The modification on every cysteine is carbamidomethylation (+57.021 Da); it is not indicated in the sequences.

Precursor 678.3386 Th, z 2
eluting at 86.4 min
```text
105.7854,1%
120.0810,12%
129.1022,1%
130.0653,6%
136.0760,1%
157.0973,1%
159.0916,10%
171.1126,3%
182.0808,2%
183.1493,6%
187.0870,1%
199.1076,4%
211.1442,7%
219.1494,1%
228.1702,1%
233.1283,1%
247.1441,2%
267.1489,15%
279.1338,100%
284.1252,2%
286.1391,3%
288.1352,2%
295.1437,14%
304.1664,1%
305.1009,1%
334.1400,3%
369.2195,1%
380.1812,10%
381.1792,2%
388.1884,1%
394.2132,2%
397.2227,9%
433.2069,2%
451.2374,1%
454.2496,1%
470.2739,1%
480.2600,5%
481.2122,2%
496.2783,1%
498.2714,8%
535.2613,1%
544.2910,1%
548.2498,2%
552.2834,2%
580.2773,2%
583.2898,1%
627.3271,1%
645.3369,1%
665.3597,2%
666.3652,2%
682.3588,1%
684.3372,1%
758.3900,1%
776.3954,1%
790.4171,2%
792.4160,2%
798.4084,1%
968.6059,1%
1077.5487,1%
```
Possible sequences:
1) FFVGEPIWTPY [99%]
Modifications: none
Mass error: +2.1 ppm
Explained intensity: 83%
Backbone bonds with an ion: 8 of 10
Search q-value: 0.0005
Taxon: Psylliodes chrysocephalus
Precursor neutral mass: 1354.663 Da
Termini: one end was not made by the enzyme
Order not shown by the fragments: P6-I7
Peak annotations:
279.13 → y2
267.15 → a2
295.14 → b2
120.08 → imm F
380.18 → y3
159.09 → imm W
397.22 → int. PIW
498.27 → int. PIWT
211.14 → int. PI
183.15 → int. PI-CO
199.11 → int. TP
171.11 → int. TP-CO
286.14 → int. VGE
552.28 → a5
433.21 → int. FVGE
182.08 → y1
548.25 → y4-H2O
790.42 → b7
580.28 → b5
288.14 → int. WT
284.13 → int. GEP
394.21 → b3
247.14 → int. FV
219.15 → int. FV-CO
136.08 → imm Y
758.39 → y6-H2O
129.10 → int. VG-CO
1077.55 → b9
157.10 → int. VG
776.40 → y6
451.24 → b4
304.17 → int. FVG

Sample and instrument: Organism: Psylliodes chrysocephalus. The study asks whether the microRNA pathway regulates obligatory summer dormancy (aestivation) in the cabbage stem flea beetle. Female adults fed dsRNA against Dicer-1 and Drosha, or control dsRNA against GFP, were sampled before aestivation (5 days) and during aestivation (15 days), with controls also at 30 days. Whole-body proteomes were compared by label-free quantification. Digestion protease: trypsin. Instrument = Q Exactive; fragmentation = HCD.